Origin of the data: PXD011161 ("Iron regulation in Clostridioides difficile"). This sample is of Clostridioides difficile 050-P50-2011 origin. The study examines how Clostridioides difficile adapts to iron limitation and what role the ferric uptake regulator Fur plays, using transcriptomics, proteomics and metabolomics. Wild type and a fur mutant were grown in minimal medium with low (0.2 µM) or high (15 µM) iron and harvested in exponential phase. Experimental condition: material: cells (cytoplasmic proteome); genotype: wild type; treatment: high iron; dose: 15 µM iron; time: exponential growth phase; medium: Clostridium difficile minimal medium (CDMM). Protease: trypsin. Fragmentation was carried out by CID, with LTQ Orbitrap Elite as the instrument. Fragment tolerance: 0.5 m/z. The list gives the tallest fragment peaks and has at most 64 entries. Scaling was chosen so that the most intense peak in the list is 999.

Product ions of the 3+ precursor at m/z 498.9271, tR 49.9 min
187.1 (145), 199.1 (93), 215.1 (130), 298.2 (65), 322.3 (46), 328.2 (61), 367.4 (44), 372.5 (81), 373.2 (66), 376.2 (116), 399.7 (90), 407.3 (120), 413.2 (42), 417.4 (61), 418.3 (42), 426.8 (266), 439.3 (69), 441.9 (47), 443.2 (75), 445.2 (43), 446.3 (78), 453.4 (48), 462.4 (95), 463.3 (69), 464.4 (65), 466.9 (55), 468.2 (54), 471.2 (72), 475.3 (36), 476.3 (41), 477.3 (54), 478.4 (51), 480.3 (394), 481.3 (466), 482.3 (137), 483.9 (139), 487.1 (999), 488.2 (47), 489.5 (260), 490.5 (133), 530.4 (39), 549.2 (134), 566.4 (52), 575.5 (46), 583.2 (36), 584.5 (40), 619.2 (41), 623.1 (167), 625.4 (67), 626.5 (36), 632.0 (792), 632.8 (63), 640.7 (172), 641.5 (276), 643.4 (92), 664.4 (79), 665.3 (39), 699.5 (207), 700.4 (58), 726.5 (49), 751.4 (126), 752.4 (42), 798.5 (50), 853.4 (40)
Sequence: TLITTLTSDSNNSK
Confidence in the match: 0.99
Modified residues: none
Monoisotopic mass: 1493.7573 Da
Mass error: +1.4 ppm
Explained intensity: 22%
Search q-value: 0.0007
Residues whose order the peaks leave open: T1-L2, N11-K14
Assigned peaks: 187.1 a2 | 215.1 b2 | 328.2 b3 | 376.2 y7^2 | 407.3 b8-H2O^2 | 426.8 y8^2 | 462.4 y4 | 530.4 b5 | 549.2 y5 | 584.5 y11^2 | 640.7 y12^2 | 643.4 b6 | 664.4 y6 | 665.3 y6 iso1 | 751.4 y7 | 752.4 y7 iso1